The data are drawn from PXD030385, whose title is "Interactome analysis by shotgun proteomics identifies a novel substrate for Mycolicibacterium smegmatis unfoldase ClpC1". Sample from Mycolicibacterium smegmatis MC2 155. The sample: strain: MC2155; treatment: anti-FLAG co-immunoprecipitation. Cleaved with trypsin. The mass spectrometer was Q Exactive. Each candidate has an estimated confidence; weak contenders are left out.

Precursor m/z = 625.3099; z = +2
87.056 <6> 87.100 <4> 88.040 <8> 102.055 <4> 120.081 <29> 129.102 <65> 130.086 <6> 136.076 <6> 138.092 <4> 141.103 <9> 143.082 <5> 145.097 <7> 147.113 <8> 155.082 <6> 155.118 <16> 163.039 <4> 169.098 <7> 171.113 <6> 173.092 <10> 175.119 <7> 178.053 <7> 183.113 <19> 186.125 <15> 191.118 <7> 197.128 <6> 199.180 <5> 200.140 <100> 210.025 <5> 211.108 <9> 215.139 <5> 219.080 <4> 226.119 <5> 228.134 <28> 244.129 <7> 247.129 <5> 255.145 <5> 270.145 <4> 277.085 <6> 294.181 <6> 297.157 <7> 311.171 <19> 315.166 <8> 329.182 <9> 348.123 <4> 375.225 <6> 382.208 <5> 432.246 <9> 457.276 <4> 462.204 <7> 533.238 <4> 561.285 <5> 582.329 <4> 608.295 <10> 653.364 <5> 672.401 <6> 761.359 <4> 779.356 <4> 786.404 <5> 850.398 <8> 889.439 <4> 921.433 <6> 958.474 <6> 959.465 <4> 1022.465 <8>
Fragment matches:
- 200.14: a2
- 228.13: b2
- 311.17: b3-H2O
- 432.25: y4
- 211.11: b2-NH3
- 329.18: b3
- 850.40: y8
- 88.04: Imm-D
- 315.17: internal EGK
- 462.20: internal M(ox)EGK
- 244.13: internal TAA
- 297.16: internal EGK-H2O
- 375.23: y3
- 921.43: y9
- 87.06: a1
- 561.29: y5
- 382.21: b4-H2O
- 226.12: internal TAA-H2O
- 247.13: y2
- 786.40: y8-CH4SO
- 348.12: internal AM(ox)E
- 102.06: Imm-E
- 779.36: y7
Candidate peptides:
- NLTAAAM(ox)EGKLD (confidence 0.99)
Mods: oxidation on M7; Formula: C51H88N14O20S; Share of listed intensity explained: 44%; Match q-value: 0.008; Observed mass: 1248.605 Da; Residues whose order the peaks leave open: N1-L2, A6-M7, L11-D12